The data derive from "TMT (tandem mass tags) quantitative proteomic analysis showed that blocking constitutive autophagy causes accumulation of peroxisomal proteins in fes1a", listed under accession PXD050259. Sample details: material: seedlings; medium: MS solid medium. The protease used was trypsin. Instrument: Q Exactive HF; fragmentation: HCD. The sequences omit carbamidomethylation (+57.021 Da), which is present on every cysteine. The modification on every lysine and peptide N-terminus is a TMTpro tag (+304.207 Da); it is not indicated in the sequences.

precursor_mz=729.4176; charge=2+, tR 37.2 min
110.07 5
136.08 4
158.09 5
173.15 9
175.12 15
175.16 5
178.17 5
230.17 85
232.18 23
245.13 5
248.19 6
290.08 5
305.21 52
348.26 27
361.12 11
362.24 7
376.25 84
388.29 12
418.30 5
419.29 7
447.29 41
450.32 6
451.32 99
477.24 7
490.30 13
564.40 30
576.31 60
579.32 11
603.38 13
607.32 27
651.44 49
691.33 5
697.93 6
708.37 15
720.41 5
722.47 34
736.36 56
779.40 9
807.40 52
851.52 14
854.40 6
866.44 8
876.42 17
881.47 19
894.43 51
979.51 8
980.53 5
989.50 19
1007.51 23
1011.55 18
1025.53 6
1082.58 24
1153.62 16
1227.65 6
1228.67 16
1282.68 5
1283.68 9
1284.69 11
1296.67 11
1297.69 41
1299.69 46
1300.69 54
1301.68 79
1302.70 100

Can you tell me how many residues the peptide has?
The peptide is 8 residues long.

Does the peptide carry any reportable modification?
No modifications to list.

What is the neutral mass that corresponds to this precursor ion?
1456.821 Da, the result of (m/z minus 1.00728) times 2.

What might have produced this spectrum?
AACEASLK (secure, 99%)

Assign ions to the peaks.
m/z 451.32: y1+
m/z 376.25: b1+
m/z 736.36: b4+
m/z 807.40: b5+
m/z 305.21: tag ion
m/z 894.43: b6+
m/z 651.44: y3+
m/z 447.29: b2+
m/z 722.47: y4+
m/z 564.40: y2+
m/z 607.32: b3+
m/z 348.26: a1+
m/z 1082.58: y7+
m/z 1007.51: b7+
m/z 989.50: b7-H2O+
m/z 1011.55: y6+
m/z 876.42: b6-H2O+
m/z 708.37: a4+
m/z 851.52: y5+
m/z 361.12: internal-ACE
m/z 579.32: a3+
m/z 779.40: a5+
m/z 866.44: a6+
m/z 979.51: a7+
m/z 419.29: a2+
m/z 720.41: parent-H2O++
m/z 290.08: internal-CE

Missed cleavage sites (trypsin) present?
None were missed.

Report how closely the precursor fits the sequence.
Calculation gives m/z 729.4175, hence an error of +0.1 ppm.